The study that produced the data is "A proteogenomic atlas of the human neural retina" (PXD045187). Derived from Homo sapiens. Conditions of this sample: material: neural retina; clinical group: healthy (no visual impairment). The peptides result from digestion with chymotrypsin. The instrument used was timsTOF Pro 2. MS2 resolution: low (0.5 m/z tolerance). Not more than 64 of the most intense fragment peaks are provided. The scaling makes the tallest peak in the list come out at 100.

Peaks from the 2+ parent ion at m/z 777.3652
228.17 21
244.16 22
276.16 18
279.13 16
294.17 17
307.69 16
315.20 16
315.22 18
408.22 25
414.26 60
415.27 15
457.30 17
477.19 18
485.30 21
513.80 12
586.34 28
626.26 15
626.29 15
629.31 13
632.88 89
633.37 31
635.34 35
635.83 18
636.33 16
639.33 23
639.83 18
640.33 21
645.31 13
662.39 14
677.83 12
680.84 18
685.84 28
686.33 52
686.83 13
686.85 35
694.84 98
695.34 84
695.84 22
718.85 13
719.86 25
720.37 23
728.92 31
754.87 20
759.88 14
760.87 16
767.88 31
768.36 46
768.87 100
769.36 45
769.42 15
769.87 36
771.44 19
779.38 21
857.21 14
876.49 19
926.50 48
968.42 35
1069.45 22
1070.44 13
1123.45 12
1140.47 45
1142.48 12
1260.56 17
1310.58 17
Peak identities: 294.17 (y2 +QF), 408.22 (y3 +N), 968.42 (y8), 1069.45 (y9 +T), 1140.47 (y10 +A), 1310.58 (y12 +AV), 719.86 (y13^2 +K), 244.16 (b2 +DK), 315.22 (b3 +A), 414.26 (b4 +V), 485.30 (b5 +A), 586.34 (b6 +T), 771.44 (b8 +GK), 1260.56 (b12), 694.84 (b13^2 +Q), 276.16 (y2-H2O), 1123.45 (y10-NH3), 626.26 (b7-NH3), 457.30 (a5), 768.36 (p-H2O^2), 415.27 (b4 iso1), 1070.44 (y9 iso1)
What it could be:
1. DKAVATGKMDENQF | 99%
PTMs: none
Elemental formula: C65H104N18O24S
Precursor error: -2.1 ppm
Intensity explained: 35%
Bonds covered: 10 of 13
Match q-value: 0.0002
Order not fixed by the main ion series: G7-K8, M9-E11